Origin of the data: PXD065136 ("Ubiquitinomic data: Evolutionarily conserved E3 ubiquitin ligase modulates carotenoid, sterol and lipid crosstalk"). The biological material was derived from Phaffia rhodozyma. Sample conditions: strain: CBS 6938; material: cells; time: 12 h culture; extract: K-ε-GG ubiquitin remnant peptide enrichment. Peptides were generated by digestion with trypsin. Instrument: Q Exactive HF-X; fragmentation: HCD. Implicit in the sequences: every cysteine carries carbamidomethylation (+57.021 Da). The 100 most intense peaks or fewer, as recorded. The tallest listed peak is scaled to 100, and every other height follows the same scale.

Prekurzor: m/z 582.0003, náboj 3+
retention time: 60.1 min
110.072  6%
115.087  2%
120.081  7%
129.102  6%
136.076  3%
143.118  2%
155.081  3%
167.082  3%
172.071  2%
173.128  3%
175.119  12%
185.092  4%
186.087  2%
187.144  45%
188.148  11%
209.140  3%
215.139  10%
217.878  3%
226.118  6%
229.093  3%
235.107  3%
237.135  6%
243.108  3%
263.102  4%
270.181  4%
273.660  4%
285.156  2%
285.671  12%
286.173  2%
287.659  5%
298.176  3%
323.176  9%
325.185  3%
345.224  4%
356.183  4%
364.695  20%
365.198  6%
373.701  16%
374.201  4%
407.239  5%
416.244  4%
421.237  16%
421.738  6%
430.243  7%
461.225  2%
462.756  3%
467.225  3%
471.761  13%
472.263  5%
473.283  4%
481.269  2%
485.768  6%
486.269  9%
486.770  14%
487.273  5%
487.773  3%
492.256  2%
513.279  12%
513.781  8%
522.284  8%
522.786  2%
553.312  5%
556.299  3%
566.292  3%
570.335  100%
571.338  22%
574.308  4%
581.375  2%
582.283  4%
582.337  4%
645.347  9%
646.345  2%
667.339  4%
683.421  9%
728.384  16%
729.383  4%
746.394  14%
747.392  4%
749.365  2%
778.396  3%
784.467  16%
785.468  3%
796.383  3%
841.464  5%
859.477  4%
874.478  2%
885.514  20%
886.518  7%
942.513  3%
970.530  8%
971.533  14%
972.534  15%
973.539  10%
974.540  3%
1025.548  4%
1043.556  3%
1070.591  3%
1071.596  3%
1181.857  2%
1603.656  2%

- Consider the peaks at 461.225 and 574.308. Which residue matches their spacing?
  Between the peaks lies a gap of 113.083, matching leucine or isoleucine (L/I), for which the residue mass is 113.084.

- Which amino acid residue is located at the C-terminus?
  Arginine, written R.

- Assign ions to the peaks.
  y1	175.119
y3	345.224
y4	473.283
y5	570.335
y5++	285.671
y6	683.421
y7	784.467
y8	885.514
b2	237.135
b4	461.225
b5	574.308
b5++	287.659
b6	645.347
b6++	323.176
b7	746.394
b7++	373.701
b8	859.477
b8++	430.243
y5-NH3	553.312
b3-H2O	356.183
b5-H2O	556.299
b7-H2O	728.384
b7-H2O++	364.695
b8-H2O	841.464
b8-H2O++	421.237
b9-H2O	942.513
b9-H2O++	471.761
b10-H2O	1043.556
b10-H2O++	522.284
a2	209.140
int. TI-CO	187.144
int. TI	215.139
int. PQ	226.118
int. PQV	325.185
imm. H	110.072
int. TI-CO isotope	188.148
y5++ isotope	286.173
b7-H2O++ isotope	365.198
b7++ isotope	374.201
b8-H2O++ isotope	421.738
b9-H2O++ isotope	472.263
b10-H2O++ isotope	522.786
y5 isotope	571.338
b6 isotope	646.345
b7-H2O isotope	729.383
b7 isotope	747.392
y7 isotope	785.468
y8 isotope	886.518

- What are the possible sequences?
  HVHSLATITTIPQVAR
Estimated confidence: 99%

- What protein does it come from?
  Glycerate-and formate-dehydrogenase (A0A0F7SL99), residues 83 to 98.

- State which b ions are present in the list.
  b2, b4, b5, b6, b7 and b8.

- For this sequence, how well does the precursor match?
  m/z (calc) = 582.0003; error = 0.0 ppm.